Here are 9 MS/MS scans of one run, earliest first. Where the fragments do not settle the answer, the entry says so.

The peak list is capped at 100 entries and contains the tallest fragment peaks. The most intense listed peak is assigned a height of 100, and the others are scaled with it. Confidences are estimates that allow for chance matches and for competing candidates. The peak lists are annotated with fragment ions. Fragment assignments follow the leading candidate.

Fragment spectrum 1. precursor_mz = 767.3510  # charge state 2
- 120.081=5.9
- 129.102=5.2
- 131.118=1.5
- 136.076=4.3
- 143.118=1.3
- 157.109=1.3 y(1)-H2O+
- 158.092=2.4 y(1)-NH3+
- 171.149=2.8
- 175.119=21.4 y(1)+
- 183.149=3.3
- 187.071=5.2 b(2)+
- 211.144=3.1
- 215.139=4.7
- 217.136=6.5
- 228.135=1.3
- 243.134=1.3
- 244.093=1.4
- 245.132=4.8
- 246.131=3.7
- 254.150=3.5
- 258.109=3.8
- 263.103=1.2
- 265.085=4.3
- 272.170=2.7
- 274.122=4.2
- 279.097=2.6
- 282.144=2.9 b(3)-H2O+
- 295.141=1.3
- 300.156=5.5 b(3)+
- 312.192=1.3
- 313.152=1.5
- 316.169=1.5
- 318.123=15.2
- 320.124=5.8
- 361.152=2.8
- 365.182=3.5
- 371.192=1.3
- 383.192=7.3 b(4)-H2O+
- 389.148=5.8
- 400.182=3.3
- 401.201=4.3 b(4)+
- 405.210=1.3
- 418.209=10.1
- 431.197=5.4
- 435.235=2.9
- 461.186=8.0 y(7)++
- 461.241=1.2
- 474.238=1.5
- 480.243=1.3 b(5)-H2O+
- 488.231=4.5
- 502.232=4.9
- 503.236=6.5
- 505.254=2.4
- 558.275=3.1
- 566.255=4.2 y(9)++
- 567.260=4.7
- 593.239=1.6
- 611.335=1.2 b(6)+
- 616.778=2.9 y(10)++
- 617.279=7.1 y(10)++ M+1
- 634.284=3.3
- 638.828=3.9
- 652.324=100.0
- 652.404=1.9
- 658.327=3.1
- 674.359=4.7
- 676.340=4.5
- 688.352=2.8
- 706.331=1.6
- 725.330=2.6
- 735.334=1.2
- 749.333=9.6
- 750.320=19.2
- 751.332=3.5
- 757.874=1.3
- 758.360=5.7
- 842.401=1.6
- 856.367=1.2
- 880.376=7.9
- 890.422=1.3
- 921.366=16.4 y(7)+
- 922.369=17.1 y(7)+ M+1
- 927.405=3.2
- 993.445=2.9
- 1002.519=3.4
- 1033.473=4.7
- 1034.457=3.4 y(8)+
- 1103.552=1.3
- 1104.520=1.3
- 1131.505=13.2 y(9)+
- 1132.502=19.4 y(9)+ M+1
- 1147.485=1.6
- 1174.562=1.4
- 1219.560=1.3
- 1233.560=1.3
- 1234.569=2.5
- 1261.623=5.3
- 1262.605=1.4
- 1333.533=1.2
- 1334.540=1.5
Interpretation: EGITPLPC[Carbamidomethyl]SQC[Carbamidomethyl]NR at M+2 (0.90)
Intensity explained: 27% | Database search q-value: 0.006 | Neutral mass: 1532.687 Da (M+2 peak)

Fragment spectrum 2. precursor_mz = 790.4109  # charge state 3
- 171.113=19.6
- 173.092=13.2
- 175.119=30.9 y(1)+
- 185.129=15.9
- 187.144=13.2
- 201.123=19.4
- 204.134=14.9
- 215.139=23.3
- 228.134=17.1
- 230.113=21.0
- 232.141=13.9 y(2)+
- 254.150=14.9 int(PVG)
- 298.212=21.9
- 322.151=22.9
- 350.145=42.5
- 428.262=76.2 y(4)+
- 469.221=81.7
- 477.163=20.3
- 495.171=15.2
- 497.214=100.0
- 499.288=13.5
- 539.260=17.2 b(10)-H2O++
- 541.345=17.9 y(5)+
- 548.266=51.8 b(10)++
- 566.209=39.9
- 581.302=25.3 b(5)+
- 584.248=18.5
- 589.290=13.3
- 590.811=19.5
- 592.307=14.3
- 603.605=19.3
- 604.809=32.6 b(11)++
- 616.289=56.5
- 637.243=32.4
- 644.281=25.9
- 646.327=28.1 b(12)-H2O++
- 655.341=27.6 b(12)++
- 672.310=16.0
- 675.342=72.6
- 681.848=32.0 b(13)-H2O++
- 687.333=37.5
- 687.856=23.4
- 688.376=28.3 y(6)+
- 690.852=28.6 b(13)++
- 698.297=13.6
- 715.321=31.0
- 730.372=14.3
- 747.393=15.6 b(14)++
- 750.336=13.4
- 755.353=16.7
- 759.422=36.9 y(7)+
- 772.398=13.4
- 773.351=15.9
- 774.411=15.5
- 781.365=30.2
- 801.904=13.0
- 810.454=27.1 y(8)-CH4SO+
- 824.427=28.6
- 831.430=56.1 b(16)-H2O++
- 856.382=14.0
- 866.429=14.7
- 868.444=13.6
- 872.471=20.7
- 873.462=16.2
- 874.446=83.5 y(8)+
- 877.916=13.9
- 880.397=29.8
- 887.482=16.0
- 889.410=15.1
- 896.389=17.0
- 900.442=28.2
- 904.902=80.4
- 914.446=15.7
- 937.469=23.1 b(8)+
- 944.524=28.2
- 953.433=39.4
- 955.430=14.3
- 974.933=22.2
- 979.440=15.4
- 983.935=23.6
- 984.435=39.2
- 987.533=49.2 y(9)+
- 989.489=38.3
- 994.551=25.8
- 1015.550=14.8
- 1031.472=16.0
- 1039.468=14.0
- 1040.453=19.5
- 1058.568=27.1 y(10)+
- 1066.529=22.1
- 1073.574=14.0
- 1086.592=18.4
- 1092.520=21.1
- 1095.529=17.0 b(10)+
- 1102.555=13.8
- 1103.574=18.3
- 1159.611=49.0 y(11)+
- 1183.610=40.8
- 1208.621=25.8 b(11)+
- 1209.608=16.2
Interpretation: KSVHEPMQTGITAIDAM[Oxidation]IPVGR at M+2 (0.99)
Intensity explained: 31% | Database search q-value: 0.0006 | Neutral mass: 2368.211 Da (M+2 peak)

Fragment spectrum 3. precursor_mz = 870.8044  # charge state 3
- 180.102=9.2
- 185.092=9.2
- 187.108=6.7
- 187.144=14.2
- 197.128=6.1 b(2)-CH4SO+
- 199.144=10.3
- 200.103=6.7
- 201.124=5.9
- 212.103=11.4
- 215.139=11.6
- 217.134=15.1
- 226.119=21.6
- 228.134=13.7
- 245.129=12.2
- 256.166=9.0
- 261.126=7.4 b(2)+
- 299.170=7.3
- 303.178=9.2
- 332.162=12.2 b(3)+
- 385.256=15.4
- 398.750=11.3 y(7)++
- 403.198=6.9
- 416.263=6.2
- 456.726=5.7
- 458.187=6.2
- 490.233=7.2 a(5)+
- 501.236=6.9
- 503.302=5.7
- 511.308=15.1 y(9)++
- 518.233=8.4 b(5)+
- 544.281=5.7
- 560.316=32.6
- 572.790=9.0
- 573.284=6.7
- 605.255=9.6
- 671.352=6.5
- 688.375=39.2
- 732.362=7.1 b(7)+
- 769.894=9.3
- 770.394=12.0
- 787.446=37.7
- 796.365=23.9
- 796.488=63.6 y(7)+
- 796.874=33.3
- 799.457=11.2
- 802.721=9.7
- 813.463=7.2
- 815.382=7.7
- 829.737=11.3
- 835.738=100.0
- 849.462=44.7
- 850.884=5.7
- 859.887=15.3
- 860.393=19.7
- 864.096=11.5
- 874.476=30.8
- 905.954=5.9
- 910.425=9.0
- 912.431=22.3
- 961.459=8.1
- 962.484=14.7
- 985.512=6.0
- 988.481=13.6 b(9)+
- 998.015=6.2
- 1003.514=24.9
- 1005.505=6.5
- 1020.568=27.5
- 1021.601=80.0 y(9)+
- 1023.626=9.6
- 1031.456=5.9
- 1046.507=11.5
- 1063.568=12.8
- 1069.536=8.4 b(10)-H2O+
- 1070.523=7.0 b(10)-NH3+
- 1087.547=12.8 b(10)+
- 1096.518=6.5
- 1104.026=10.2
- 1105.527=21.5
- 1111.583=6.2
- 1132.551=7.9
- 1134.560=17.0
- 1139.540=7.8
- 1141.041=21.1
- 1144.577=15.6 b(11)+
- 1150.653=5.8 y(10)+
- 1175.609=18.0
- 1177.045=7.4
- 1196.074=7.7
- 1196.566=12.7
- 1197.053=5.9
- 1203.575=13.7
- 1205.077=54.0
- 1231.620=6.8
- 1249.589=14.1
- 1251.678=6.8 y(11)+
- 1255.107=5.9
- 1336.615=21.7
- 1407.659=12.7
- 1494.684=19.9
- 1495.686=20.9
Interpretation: LM[Oxidation]AGETLQQVGLTTEPQPPLQTIK at M+1 (0.90)
Intensity explained: 19% | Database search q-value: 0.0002 | Neutral mass: 2609.391 Da (M+1 peak)

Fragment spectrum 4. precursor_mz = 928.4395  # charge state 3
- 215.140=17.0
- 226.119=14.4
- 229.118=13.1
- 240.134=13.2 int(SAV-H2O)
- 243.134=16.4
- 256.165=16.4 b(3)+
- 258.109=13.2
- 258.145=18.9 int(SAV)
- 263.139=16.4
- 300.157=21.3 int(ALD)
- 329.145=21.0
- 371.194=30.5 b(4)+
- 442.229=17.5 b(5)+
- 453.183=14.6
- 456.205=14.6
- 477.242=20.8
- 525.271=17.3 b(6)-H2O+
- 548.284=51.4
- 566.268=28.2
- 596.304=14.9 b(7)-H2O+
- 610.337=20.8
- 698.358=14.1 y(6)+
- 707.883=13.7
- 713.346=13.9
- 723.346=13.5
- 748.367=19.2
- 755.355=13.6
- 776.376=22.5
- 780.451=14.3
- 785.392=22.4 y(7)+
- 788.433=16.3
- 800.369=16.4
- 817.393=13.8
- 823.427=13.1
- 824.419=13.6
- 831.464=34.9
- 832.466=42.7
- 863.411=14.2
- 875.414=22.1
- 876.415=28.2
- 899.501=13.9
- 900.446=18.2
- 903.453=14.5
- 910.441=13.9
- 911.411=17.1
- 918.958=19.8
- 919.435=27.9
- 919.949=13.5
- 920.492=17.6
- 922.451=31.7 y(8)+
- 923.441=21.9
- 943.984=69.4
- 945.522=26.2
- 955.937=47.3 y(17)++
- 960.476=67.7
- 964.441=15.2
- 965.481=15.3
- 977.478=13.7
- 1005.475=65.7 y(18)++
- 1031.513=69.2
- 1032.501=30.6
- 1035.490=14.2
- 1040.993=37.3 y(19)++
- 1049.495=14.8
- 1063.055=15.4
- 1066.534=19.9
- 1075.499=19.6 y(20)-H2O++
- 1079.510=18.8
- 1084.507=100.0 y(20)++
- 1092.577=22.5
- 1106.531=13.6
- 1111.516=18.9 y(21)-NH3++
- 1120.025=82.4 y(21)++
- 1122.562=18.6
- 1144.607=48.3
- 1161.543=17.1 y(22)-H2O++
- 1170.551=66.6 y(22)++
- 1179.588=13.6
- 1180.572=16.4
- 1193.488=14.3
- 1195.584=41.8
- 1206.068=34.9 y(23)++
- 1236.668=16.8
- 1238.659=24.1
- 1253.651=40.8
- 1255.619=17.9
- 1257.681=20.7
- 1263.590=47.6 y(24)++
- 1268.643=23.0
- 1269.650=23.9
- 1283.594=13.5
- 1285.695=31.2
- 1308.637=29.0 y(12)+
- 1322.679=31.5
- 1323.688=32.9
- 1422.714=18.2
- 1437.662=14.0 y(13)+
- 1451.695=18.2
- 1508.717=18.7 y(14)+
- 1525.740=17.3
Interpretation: AALDATASAVC[Carbamidomethyl]ELAESEGLHSHAESVR at M+2 (0.90)
Intensity explained: 33% | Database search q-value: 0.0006 | Neutral mass: 2782.297 Da (M+2 peak)

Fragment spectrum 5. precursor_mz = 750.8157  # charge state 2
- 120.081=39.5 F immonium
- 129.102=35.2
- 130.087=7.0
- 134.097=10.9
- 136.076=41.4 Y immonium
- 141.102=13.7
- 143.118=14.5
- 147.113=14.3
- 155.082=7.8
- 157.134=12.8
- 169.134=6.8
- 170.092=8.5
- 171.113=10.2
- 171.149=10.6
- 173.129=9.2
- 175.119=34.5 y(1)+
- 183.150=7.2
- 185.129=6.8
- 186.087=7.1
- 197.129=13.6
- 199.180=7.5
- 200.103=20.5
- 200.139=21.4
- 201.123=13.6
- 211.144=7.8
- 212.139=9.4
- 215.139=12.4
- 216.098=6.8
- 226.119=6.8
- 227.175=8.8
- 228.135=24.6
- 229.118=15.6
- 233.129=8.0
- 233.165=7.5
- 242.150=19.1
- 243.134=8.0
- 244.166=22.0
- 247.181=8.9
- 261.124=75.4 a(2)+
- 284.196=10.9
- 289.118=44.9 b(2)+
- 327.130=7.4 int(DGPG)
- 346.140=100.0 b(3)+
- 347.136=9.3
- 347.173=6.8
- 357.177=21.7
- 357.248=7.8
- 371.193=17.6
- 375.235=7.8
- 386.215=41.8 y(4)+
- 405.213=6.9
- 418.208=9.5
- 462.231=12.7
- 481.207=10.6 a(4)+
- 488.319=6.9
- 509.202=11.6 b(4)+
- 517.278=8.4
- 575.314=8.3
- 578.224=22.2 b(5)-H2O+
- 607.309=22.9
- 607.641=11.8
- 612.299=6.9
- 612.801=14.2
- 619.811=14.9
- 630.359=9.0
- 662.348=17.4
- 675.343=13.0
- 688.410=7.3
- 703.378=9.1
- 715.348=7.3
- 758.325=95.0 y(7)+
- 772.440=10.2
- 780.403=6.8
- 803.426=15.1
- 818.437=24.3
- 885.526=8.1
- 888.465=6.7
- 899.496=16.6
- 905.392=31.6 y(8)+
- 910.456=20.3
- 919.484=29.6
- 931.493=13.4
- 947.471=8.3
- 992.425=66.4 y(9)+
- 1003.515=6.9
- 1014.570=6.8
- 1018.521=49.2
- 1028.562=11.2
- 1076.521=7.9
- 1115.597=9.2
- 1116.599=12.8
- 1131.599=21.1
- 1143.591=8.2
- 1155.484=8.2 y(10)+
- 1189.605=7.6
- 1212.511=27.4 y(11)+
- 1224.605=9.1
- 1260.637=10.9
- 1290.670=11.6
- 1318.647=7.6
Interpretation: [Delta:H(2)C(2)]-DFGYSFPC[Carbamidomethyl]DGPGR (0.80)
Neutral mass: 1499.617 Da

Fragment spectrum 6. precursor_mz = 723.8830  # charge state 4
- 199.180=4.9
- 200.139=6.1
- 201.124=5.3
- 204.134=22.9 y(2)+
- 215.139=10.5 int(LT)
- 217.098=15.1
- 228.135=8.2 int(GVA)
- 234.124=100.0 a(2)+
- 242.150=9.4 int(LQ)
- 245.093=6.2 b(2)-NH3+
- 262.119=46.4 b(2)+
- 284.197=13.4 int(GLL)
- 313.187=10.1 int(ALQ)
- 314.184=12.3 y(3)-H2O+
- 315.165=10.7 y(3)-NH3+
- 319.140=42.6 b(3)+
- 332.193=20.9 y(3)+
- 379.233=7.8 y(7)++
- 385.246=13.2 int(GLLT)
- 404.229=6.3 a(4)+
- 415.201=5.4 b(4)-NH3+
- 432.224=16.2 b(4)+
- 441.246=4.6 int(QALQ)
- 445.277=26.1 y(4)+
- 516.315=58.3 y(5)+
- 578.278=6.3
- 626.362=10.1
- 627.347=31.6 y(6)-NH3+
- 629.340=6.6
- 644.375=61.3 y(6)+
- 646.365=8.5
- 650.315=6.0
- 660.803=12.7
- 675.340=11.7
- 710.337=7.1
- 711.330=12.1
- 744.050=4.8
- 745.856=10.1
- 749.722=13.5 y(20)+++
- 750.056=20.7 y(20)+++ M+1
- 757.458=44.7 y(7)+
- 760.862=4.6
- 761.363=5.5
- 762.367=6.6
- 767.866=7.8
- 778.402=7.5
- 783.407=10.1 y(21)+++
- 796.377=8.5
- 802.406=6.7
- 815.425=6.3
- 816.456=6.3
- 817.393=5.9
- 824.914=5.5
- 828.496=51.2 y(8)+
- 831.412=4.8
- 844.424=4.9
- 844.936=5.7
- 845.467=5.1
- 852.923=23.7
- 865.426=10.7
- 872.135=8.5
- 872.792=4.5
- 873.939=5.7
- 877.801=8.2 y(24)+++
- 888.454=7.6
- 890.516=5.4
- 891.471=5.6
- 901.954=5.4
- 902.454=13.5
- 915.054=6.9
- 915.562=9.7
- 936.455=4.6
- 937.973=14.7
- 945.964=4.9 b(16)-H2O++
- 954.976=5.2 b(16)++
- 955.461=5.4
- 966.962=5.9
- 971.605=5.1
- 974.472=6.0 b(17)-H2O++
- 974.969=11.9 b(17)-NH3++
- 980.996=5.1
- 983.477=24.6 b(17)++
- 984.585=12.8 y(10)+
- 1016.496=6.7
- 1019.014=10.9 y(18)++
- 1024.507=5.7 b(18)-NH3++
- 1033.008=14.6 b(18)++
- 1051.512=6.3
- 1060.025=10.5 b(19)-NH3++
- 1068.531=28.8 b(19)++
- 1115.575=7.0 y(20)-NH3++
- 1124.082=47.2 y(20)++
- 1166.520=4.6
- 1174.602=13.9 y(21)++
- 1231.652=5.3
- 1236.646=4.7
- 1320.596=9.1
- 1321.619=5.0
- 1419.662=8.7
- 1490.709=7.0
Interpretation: NFGLLTPIEQH[Carbamidomethyl]HAETYGVALQALQGK (0.30) / NFGLLTPIEQHH[Carbamidomethyl]AETYGVALQALQGK (0.30) / NFGLLTPIE[Carbamidomethyl]QHHAETYGVALQALQGK (0.05) / NFGLLTPIEQHHAE[Carbamidomethyl]TYGVALQALQGK (0.05)
The fragments leave the site open.
Neutral mass: 2891.503 Da

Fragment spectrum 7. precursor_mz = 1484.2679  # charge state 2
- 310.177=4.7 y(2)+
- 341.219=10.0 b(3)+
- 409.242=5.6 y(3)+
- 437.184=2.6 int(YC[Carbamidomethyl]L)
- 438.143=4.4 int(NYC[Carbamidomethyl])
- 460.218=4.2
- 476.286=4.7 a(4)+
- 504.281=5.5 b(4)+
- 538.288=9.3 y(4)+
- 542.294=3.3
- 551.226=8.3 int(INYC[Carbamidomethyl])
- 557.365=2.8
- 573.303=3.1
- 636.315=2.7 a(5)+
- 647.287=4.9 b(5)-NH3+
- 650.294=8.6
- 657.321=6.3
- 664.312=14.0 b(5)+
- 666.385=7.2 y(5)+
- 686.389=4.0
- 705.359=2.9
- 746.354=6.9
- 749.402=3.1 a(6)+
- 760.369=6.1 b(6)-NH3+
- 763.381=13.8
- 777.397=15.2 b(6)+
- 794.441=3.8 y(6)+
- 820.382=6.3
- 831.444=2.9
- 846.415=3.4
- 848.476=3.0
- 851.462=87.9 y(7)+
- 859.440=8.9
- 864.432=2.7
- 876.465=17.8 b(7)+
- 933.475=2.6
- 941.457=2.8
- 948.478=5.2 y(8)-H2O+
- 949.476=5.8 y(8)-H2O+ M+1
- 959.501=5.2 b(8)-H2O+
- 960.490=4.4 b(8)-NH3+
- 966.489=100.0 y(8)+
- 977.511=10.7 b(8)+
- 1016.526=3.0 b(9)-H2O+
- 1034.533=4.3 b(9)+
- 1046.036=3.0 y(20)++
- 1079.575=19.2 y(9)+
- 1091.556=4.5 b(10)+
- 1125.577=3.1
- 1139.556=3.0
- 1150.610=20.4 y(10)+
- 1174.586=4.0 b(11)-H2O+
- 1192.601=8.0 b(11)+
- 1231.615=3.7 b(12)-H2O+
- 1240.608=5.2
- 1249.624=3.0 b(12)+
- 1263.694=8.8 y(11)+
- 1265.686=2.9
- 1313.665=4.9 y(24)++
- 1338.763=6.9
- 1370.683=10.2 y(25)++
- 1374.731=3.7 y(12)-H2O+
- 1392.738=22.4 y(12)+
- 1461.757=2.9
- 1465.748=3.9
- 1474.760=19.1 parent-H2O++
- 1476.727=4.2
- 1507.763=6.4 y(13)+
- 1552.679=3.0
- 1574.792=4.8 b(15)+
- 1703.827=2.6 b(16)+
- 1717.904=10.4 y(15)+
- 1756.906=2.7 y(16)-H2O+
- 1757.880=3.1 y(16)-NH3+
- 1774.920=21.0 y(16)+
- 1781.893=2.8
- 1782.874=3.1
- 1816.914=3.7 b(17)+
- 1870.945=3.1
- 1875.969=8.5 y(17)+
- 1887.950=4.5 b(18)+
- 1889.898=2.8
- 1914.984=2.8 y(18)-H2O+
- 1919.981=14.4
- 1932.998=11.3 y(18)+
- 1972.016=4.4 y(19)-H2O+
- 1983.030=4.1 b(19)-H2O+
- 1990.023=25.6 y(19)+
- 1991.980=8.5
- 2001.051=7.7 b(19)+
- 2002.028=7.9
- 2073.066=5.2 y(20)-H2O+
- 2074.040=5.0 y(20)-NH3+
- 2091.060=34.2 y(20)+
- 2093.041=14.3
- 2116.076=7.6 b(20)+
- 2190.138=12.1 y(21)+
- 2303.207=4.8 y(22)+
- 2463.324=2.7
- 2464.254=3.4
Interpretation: LINYC[Carbamidomethyl]LVTGGTGPLDELAIN[Deamidated]GQKEVYK at M+1 (0.90)
Intensity explained: 79% | Neutral mass: 2966.521 Da (M+1 peak)

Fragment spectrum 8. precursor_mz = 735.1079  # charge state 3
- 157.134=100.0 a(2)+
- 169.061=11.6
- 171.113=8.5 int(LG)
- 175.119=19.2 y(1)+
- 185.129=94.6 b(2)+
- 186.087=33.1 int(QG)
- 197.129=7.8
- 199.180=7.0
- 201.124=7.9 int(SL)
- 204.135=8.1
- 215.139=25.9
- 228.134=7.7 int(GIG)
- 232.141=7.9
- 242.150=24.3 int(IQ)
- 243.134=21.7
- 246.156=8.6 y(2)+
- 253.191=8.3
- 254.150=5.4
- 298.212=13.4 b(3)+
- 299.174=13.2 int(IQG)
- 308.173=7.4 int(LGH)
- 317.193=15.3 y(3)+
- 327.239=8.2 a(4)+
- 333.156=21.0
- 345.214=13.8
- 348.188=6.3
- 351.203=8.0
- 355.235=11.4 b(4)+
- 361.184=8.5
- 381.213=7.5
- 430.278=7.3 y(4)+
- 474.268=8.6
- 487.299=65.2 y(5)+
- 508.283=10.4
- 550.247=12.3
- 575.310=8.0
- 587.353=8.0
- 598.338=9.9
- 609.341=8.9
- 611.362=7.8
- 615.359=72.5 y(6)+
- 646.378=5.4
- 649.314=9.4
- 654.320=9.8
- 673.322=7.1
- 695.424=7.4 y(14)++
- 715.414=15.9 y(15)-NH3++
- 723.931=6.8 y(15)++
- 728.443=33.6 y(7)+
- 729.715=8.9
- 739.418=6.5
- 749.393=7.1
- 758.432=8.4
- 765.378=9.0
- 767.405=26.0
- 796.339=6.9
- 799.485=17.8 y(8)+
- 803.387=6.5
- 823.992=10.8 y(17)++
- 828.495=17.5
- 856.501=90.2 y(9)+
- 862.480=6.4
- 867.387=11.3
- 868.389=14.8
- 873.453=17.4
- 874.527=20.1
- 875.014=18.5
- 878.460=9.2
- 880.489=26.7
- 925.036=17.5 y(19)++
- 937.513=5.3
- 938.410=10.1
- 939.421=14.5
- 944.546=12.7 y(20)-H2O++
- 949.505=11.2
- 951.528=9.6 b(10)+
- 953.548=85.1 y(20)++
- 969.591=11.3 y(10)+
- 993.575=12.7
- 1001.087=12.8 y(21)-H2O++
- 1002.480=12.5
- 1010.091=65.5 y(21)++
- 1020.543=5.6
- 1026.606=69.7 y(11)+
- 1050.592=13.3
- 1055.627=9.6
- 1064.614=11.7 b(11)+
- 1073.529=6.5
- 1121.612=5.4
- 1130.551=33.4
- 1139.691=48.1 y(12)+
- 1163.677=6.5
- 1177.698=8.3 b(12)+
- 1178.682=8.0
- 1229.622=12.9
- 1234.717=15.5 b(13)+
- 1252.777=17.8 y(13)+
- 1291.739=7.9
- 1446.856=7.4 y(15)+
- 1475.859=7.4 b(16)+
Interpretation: ALLGTTSLGHIIGIGAIQGLAAR (0.90)
Intensity explained: 62% | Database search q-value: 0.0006 | Neutral mass: 2202.302 Da

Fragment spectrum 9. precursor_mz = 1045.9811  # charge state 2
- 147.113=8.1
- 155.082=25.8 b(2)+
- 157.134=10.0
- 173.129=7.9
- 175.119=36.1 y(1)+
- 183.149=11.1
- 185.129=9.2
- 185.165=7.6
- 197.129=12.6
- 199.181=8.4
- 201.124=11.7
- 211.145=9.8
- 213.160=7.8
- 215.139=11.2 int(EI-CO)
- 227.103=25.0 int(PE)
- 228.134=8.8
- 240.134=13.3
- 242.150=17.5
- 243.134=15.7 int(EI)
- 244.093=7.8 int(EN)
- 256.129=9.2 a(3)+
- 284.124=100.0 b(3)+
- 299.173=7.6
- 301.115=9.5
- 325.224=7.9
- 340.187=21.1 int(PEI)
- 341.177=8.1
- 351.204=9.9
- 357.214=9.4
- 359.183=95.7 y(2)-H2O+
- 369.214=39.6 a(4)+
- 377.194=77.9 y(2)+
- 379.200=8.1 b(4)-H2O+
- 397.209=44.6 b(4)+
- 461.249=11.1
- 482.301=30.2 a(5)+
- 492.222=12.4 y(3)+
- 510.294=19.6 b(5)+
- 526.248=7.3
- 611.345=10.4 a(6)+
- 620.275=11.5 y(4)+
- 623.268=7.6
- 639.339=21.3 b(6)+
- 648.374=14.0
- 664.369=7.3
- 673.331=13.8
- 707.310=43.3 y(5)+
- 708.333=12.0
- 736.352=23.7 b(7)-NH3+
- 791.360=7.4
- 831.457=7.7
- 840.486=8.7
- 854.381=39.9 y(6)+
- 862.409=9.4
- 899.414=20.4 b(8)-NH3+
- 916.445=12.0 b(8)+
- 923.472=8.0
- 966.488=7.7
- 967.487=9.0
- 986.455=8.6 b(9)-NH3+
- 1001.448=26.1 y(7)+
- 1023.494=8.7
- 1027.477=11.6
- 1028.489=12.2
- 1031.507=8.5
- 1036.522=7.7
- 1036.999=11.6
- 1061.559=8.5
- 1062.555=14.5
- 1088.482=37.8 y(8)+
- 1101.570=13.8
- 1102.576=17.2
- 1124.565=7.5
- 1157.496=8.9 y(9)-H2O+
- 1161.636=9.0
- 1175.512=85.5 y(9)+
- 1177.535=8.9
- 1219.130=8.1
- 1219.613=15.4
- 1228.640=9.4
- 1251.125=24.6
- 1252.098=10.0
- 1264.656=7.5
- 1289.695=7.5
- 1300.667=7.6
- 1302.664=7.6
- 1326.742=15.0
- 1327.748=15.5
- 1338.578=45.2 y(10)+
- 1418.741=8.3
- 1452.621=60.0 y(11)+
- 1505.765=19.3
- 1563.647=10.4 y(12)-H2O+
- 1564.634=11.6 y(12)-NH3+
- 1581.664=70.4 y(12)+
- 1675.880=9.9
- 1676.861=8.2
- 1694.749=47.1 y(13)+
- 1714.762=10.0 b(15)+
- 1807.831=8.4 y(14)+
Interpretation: GPEILENYSSFFSQDW[Oxidation]R (0.90)
Intensity explained: 65% | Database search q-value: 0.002 | Neutral mass: 2089.948 Da

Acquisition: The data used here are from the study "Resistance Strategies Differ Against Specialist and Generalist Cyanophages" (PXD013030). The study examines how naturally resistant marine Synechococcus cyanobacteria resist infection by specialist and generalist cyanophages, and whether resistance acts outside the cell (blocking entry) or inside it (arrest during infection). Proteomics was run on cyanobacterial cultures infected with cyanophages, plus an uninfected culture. The sample: organism: Synechococcus; treatment: cyanophage infection. Digestion: trypsin. How were the spectra acquired? On Q Exactive, using HCD.